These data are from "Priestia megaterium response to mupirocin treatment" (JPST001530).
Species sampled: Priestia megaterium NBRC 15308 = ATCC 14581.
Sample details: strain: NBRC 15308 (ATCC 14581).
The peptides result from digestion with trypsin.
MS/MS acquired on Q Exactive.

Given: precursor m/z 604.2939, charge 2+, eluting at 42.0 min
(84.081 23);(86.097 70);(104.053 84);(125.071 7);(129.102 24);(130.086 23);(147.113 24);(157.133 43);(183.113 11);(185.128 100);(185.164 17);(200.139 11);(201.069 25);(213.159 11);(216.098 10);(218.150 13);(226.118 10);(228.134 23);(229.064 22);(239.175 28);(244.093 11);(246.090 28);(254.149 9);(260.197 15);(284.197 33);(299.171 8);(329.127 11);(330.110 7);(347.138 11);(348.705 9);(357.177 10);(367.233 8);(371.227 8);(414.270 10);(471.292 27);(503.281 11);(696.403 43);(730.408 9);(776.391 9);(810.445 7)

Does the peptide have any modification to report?
No, none to report.

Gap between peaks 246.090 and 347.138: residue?
Measured gap 101.048 versus residue mass 101.048: a match to threonine (T).

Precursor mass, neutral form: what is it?
1206.573 Da, which is the difference m/z − 1.00728 multiplied by 2.

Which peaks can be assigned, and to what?
84.08 imm. K-17, 86.10 imm. L/I, 104.05 imm. M, 129.10 y1-18, 130.09 y1-17, 147.11 y1, 229.06 b2-17, 246.09 b2, 260.20 y2, 329.13 b3-18, 330.11 b3-17, 347.14 b3, 357.18 INE internal, 371.23 y3-18, 503.28 y4, 730.41 y6

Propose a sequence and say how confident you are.
MNTMNINEIK (near certain, 99%)
Likely co-fragmented peptide: LAVLNPQGPVAK (2+, m/z 603.86): 185.13 b2, 218.15 y2, 284.20 b3, 414.27 y4, 471.29 y5, 696.40 y7, 810.45 y8